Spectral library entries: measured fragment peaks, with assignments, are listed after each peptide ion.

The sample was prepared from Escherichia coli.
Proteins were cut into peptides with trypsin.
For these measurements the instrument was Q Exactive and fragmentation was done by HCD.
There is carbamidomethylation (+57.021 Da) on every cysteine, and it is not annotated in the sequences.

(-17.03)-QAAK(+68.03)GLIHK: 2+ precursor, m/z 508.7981
110.072	18.5 immonium H
129.103	6.0 y1-H2O
130.086	9.0 y1-NH3
147.113	16.5 y1
152.094	1.4
152.107	100.0
155.081	4.1 a2
156.077	4.6
169.134	3.4
183.076	1.3 b2
226.119	1.4 a3
234.123	1.1
251.150	4.3 internal IH
254.113	1.6 b3
266.161	15.8 y2-H2O
268.165	3.8 internal AK(+68.03)
271.140	3.3
284.172	28.7 y2
325.187	1.1 internal AK(+68.03)G
367.233	2.7 internal K(+68.03)GL
382.245	11.9 y6++
393.262	2.9
397.255	8.3 y3
417.763	6.3 y7++
421.256	10.2 internal GLIH
439.266	3.1
450.236	9.3 b4
549.352	5.3
567.362	45.6 y5
589.378	1.0
592.347	1.1 a6
617.375	1.2
620.342	3.0 b6
763.481	6.0 y6
834.513	1.5 y7
852.309	1.0
Certainty: near certain

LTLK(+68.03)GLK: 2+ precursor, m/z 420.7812
110.072	6.9
120.081	9.9
125.107	12.9
129.103	17.8 y1-H2O
130.086	14.1 y1-NH3
140.144	6.9
142.123	35.6
147.113	26.9 y1
152.107	100.0
169.134	24.9
173.128	7.7
175.119	18.9
187.144	68.7 a2
196.145	22.0
197.129	26.0 b2-H2O
214.155	6.5
215.139	27.5 b2
224.139	5.6
254.150	15.4 internal K(+68.03)G
260.197	6.8 y2
288.204	8.4
310.213	17.3 b3-H2O
313.715	3.6 y5++
317.218	53.0 y3
365.219	11.2
367.234	38.9 internal LK(+68.03)G
395.228	7.2
401.287	18.6
412.773	13.6
448.235	13.7
452.322	3.5
468.281	6.9 internal TLK(+68.03)G
478.266	3.8
480.319	3.5 internal LK(+68.03)GL
513.340	62.1 y4
601.403	39.9
626.424	93.8 y5
709.462	6.8 y6-H2O
727.472	99.6 y6
737.455	13.6
Certainty: near certain

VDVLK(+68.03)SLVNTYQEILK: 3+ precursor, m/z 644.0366
120.081	8.1
129.102	11.0 y1-H2O
130.086	10.5 y1-NH3
136.076	23.1 immonium Y
147.113	19.3 y1
152.107	100.0
169.097	9.2
169.134	12.7
173.128	11.6 internal SL-CO
185.165	8.7
187.108	17.9 a2
201.123	8.9 internal SL
215.103	31.3 b2
216.097	8.5 internal NT
258.108	9.9 internal QE
260.197	16.2 y2
284.160	7.9 internal K(+68.03)S
310.212	17.2 internal LK(+68.03)
314.171	25.7 b3
379.234	12.3
397.253	11.6
409.282	9.5 internal VLK(+68.03)
421.171	10.6 internal YQE
427.255	7.9 b4
496.268	18.0
502.325	12.2 y4
524.309	12.6 internal DVLK(+68.03)
609.361	8.9
613.358	10.5 y5-NH3
623.378	10.5 b5
630.384	19.4 y5
636.260	7.9
692.397	14.2 b6-H2O
710.406	8.4 b6
793.446	24.8 y6
894.494	16.8 y7
990.526	11.3 y8-H2O
991.515	15.9 y8-NH3
1008.536	35.3 y8
1107.603	8.0 y9
Certainty: near certain

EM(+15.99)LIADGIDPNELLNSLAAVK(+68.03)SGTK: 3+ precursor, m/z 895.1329
101.071	18.1
102.055	19.1 a1
110.072	41.2
120.081	60.1
129.102	55.9 y1-H2O
136.076	52.3
147.113	19.0 y1
152.107	96.9
163.112	32.3
167.082	16.3
199.180	17.5
200.140	21.4 internal LN-CO
212.103	66.3 internal PN
228.134	22.9 internal LN
259.075	61.1 b2-H2O
277.085	53.6 b2
305.182	24.4 y3
341.146	71.1 internal PNE
344.164	25.8
372.159	88.6 b3-H2O
390.169	60.0 b3
392.214	73.8 y4
454.231	22.0 internal PNEL
456.173	29.6 internal DPNE
457.246	36.3
485.243	46.7 b4-H2O
503.256	30.4 b4
569.254	16.5
571.323	21.4
588.336	72.8 y5
687.405	49.6 y6
758.442	64.4 y7
829.479	100.0 y8
859.426	20.1 b8
942.565	30.4 y9
974.449	23.6 b9
1029.597	30.2 y10
1143.638	51.0 y11
1256.720	25.9 y12
1492.794	16.1
Certainty: near certain